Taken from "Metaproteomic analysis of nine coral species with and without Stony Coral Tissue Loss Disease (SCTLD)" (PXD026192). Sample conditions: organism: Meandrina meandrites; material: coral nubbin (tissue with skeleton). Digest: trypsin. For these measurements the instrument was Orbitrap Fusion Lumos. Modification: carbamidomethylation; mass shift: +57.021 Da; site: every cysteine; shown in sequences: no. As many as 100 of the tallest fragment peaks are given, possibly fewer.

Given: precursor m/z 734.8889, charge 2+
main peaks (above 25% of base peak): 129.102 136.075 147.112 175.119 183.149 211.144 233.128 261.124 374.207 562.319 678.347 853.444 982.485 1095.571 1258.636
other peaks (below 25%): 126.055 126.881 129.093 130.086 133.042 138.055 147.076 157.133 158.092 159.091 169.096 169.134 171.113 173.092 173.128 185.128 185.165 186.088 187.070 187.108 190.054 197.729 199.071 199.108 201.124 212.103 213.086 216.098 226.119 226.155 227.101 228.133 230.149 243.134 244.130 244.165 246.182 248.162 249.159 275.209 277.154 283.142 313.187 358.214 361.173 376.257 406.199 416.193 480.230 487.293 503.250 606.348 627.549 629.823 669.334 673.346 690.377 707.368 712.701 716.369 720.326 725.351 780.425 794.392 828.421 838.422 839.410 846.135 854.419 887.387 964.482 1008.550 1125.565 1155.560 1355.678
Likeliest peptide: LPYIEYQGETKK [confident]
Formula: C68H105N15O21
Calculated mass: 1467.7609 Da
Precursor error: +1.6 ppm
Intensity explained: 70%
Bond coverage: 11 of 11
What each peak is: 129.102: y1-H2O; 130.086: y1-NH3; 136.075: imm. Y; 147.112: y1; 158.092: int QG-CO; 183.149: a2; 186.088: int QG; 187.070: int GE; 211.144: b2; 230.149: int TK; 233.128: int PY-CO; 243.134: int IE; 249.159: int YI-CO; 261.124: int PY; 275.209: y2; 277.154: int YI; 374.207: b3; 376.257: y3; 406.199: int YIE; 487.293: b4; 503.250: int PYIE; 562.319: y5; 629.823: y10(2+); 669.334: y11-H2O(2+); 673.346: y6-NH3; 678.347: y11(2+); 690.377: y6; 853.444: y7; 964.482: b8; 982.485: y8; 1095.571: y9; 1258.636: y10; 1355.678: y11